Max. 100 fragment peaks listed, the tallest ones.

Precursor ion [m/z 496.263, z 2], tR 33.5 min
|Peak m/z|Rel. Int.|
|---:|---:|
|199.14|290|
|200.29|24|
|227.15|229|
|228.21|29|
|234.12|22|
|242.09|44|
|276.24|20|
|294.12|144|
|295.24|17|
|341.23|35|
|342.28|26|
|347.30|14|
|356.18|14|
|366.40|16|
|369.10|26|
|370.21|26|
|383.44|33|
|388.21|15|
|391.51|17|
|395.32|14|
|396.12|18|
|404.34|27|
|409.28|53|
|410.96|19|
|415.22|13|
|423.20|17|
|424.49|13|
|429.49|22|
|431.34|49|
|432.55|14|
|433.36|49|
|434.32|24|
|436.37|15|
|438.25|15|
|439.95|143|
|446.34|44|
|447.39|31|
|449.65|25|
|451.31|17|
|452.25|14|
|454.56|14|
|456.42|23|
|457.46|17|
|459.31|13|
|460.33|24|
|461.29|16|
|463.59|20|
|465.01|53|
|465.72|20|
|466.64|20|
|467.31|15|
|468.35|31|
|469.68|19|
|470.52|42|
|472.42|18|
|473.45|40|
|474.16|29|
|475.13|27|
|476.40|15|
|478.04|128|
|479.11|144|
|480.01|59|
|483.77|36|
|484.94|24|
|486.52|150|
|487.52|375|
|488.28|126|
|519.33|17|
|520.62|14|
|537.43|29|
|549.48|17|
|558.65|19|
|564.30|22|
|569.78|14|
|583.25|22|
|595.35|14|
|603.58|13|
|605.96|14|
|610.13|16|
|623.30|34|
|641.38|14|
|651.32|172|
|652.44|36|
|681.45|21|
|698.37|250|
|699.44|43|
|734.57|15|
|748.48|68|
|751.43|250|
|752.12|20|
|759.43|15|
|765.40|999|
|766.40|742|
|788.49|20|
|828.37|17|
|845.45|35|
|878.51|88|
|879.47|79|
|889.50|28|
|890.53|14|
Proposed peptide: ILNNQDFK, very strong
PTMs: none
Formula: C44H70N12O14
Share of listed intensity explained: 46%
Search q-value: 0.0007
Measured neutral mass: 990.511 Da
Order not fixed by the main ion series: N4-Q5
Peak annotations: {"y2": 294.12, "y3": 409.28, "y5": 651.32, "y6": 765.40, "y7": 878.51, "y7 2+": 439.95, "b2": 227.15, "b3": 341.23, "b5": 583.25, "b6": 698.37, "b7": 845.45, "y2-H2O": 276.24, "a2": 199.14, "p-H2O 2+": 487.52, "y5 M+1": 652.44, "b6 M+1": 699.44}

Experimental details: The analysed material came from Clostridioides difficile 050-P50-2011. Proteolysis: trypsin. Instrument: LTQ Orbitrap Elite (fragmentation by CID). Low-resolution MS/MS; allow 0.5 m/z on fragment masses.